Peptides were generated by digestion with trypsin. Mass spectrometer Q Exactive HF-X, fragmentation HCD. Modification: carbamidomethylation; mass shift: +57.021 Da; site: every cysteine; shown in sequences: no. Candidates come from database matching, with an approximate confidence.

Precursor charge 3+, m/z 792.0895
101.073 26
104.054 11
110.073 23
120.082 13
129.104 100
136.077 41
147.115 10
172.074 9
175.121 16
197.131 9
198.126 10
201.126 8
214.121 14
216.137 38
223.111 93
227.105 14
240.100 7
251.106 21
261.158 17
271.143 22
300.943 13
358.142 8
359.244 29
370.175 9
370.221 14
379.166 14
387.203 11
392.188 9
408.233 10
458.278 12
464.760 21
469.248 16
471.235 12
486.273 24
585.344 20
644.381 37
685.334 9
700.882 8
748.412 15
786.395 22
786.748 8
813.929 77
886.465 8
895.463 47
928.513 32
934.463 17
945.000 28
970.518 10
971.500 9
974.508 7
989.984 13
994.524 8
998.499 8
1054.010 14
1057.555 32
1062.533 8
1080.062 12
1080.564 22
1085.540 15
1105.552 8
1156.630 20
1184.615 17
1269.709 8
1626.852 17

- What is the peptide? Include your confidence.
  SKGNVVYPEMLVEHFGLDALR
Posterior probability: 99%
Other candidates: -

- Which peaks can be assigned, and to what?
  * 104.05 = immonium M
* 110.07 = immonium H
* 120.08 = immonium F
* 136.08 = immonium Y
* 172.07 = int GN
* 175.12 = y1+
* 198.13 = b2-H2O+
* 214.12 = int NV
* 216.14 = b2+
* 227.11 = int PE
* 271.14 = int GNV
* 359.24 = y3+
* 370.18 = b4-NH3+
* 387.20 = b4+
* 458.28 = a5+
* 464.76 = y8++
* 469.25 = b5-NH3+
* 471.24 = int PEML
* 486.27 = b5+
* 585.34 = b6+
* 644.38 = y6+
* 700.88 = y12++
* 748.41 = b7+
* 813.93 = y14++
* 886.47 = y15-H2O++
* 895.46 = y15++
* 928.51 = y8+
* 945.00 = y16++
* 974.51 = b9+
* 994.52 = y17++
* 1057.56 = y9+
* 1080.06 = y19++
* 1080.56 = y19++ M+1
* 1105.55 = b10+
* 1156.63 = y10+
* 1269.71 = y11+
* 1626.85 = y14+

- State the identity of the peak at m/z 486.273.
  The ion b5+ gives the peak at m/z 486.273; it corresponds to the first 5 residues (SKGNV), charge 1+.

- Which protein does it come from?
  Methionine--tRNA ligase (metG, A0AAW9JS14, Carnobacterium maltaromaticum), residues 313 to 333.

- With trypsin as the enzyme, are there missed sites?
  1: after K2.

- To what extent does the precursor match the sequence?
  Expected m/z 792.0790; deviation +13.3 ppm.